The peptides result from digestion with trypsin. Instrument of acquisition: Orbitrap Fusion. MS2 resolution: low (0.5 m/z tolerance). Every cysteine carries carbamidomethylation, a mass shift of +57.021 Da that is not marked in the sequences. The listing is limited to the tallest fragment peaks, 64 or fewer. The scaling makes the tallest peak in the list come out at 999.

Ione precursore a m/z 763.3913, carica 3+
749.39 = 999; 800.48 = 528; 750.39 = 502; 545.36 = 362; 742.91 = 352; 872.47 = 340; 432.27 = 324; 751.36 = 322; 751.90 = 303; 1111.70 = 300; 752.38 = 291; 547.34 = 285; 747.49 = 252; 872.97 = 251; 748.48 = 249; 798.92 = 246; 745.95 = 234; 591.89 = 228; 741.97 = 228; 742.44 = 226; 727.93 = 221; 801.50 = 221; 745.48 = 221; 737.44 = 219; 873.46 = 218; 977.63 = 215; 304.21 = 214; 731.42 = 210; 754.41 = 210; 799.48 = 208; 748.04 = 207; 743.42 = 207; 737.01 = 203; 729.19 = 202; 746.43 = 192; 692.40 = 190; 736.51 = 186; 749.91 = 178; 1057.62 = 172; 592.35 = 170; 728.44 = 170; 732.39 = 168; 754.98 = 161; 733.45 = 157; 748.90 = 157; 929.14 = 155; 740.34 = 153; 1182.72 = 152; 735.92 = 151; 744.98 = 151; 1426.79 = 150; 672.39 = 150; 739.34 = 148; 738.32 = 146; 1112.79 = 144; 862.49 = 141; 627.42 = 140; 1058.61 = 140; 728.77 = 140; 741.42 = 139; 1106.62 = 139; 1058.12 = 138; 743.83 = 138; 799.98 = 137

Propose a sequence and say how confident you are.
IPAAVGYQPTLAEDLGM(ox)LQER - 99%

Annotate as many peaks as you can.
304.21 [y2], 432.27 [y3], 545.36 [y4], 692.40 [y5], 749.39 [y6], 862.49 [y7], 977.63 [y8], 1106.62 [y9], 744.98 [y13^2], 672.39 [b7], 800.48 [b8], 1111.70 [b11], 1182.72 [b12], 591.89 [b12^2], 1426.79 [b14], 798.92 [b16^2], 872.47 [b17^2], 929.14 [b18^2], 1057.62 [b20^2], 731.42 [y6-H2O], 735.92 [y13-H2O^2], 547.34 [b11-H2O^2], 801.50 [b8 M+1], 1112.79 [b11 M+1]

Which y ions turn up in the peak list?
y2, y3, y4, y5, y6, y7, y8, y9 and y13.

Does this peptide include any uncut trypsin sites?
The peptide contains none.